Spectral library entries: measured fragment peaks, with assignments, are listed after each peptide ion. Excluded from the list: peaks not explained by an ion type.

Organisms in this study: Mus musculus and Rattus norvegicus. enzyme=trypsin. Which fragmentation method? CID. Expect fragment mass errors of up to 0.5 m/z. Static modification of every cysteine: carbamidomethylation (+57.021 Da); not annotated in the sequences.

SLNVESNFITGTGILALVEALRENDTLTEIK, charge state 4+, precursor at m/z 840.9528
543.42 20 b5
609.93 57 y10^2
702.16 35 y12^2
766.62 38 y13^2
816.09 40 y14^2
872.75 74 y15^2
891.47 15 b8
908.27 100 y16^2
915.75 28 b18^2
964.78 79 y17^2
1004.70 20 b9
1021.02 25 y18^2
1049.90 65 y19^2
1128.95 51 y21^2
1179.41 56 y22^2
Conf.: secure

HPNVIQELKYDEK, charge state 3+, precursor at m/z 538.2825
235.07 7 b2
258.09 23 y2-H2O
276.13 24 y2
331.19 6 b3-H2O
398.41 9 y6^2
430.26 4 b4-H2O
448.34 3 b4
492.70 19 y12^3
554.25 8 y4
660.51 82 b11-H2O^2
669.48 100 b11^2
689.77 12 y11^2
734.11 8 b12^2
738.59 71 y12^2
795.50 4 y6
818.47 8 b7
924.55 5 y7
931.55 9 b8
932.56 4 b8 M+1
Conf.: secure